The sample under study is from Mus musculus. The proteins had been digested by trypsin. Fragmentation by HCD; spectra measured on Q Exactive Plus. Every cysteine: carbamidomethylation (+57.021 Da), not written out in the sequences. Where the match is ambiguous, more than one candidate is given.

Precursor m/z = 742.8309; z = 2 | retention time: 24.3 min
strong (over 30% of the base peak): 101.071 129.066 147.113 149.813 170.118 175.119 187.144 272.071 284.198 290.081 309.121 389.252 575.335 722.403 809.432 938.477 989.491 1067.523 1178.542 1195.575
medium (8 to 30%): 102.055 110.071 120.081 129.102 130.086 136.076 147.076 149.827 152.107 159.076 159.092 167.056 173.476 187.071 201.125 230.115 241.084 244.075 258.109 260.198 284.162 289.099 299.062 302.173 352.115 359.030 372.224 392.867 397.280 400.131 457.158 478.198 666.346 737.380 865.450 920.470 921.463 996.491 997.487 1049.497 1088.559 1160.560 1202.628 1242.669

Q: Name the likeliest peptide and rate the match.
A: {"ECQEESFWK(hib)R": "90%"}

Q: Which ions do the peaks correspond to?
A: y5 (809.432), y7 (1067.523), y6 (938.477), y1 (175.119), y3 (575.335), b2-H2O (272.071), y2 (389.252), y8-NH3 (1178.542), immonium Q (101.071), y4 (722.403), y8 (1195.575), b2 (290.081), internal-QE (258.109), b3-H2O (400.131), internal-CQ (289.099), immonium F (120.081), y7-H2O (1049.497), y6-NH3 (921.463), immonium W (159.092), y6-H2O (920.470), a1 (102.055), y2-NH3 (372.224), internal-QE-CO (230.115)